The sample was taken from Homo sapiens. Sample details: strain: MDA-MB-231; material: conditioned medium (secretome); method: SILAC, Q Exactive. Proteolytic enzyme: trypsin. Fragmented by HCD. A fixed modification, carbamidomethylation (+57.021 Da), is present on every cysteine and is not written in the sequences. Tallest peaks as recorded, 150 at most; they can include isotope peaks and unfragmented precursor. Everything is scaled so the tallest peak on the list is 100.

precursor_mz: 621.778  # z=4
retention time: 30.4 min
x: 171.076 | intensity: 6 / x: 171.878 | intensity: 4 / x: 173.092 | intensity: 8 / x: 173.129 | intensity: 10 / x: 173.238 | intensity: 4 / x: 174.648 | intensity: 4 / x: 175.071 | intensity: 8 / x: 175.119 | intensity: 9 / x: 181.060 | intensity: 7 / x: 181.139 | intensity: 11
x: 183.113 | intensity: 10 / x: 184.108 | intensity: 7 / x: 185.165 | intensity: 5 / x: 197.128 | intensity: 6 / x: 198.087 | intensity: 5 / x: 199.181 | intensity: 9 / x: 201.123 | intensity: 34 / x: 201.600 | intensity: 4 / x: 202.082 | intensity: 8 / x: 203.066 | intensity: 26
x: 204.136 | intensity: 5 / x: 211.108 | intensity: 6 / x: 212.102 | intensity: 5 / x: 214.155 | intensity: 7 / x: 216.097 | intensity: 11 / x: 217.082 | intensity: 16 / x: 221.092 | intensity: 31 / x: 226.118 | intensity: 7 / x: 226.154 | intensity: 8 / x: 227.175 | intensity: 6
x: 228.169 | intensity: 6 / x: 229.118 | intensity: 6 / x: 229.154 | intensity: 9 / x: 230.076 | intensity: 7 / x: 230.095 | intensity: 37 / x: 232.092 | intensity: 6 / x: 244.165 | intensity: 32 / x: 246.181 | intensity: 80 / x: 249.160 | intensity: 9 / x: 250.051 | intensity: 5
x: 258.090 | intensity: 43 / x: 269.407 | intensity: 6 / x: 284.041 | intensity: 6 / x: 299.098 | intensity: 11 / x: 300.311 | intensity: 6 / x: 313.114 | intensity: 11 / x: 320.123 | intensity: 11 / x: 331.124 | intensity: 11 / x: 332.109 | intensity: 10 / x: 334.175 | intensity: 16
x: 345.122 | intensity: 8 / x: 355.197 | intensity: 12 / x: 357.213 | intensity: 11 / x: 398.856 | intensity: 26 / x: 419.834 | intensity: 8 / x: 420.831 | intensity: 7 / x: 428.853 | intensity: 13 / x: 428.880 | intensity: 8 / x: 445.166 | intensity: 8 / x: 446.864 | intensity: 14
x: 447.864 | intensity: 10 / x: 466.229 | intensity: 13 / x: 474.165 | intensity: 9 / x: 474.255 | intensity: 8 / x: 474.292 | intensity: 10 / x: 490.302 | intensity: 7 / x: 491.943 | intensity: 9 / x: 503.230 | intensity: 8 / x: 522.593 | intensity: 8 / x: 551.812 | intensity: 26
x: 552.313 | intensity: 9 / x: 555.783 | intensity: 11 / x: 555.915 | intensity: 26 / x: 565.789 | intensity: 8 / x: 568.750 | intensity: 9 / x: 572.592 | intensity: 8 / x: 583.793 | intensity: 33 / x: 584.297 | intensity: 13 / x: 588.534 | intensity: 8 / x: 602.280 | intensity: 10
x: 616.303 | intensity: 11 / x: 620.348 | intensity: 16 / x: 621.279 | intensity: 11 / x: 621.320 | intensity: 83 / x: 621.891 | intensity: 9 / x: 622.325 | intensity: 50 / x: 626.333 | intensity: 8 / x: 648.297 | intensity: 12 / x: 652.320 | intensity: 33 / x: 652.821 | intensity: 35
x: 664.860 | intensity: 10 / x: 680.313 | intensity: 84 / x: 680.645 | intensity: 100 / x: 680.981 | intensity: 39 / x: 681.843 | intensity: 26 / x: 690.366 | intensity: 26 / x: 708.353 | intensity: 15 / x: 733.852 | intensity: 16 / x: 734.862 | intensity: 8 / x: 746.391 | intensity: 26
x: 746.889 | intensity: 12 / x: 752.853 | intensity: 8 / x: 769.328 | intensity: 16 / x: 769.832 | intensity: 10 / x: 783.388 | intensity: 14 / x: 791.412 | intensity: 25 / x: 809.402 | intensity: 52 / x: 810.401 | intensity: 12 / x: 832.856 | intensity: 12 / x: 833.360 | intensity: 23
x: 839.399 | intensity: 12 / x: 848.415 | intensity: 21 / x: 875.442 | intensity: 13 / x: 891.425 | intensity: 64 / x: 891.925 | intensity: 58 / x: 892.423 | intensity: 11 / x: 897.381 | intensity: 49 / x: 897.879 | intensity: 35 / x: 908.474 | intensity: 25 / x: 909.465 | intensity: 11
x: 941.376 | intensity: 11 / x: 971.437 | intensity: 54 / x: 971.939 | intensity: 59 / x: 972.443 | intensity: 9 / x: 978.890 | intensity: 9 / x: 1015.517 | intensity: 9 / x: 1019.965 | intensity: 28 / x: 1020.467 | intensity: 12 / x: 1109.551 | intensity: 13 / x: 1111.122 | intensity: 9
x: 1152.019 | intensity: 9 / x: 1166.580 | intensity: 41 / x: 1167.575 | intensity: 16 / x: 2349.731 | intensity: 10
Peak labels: [(246.181, "y(2) +VK"), (474.292, "y(4) +VE"), (690.366, "y(6) +SE"), (875.442, "y(8) +AN"), (1109.551, "y(10) +PH"), (1166.580, "y(11) +G"), (583.793, "y(11)^2"), (652.320, "y(12)^2 +H"), (733.852, "y(13)^2 +Y"), (783.388, "y(14)^2 +V"), (522.593, "y(14)^3"), (891.425, "y(16)^2 +SE"), (971.437, "y(17)^2 +C"), (1019.965, "y(18)^2 +P"), (680.313, "y(18)^3"), (216.097, "b(3) +GAS"), (331.124, "b(4) +D"), (445.166, "b(5) +N"), (228.169, "y(2)-18"), (229.154, "y(2)-17"), (357.213, "y(3)-18"), (839.399, "y(15)-17^2"), (198.087, "b(3)-18"), (313.114, "b(4)-18"), (345.122, "int PCS"), (474.165, "int PCSE"), (584.297, "y(11)^2 M+1"), (652.821, "y(12)^2 M+1"), (680.645, "y(18)^3 M+1"), (680.981, "y(18)^3 M+2"), (891.925, "y(16)^2 M+1"), (892.423, "y(16)^2 M+2"), (971.939, "y(17)^2 M+1"), (972.443, "y(17)^2 M+2"), (1020.467, "y(18)^2 M+1"), (1167.575, "y(11) M+1")]
Match: GASDNPCSEVYHGPHANSEVEVK with an M+1 precursor
P(correct): 0.90
PTMs: only the fixed ones
Chemical formula: C103H155N31O39S
Matched intensity: 41%
Bonds covered: 14 of 22
Protein's organism: Homo sapiens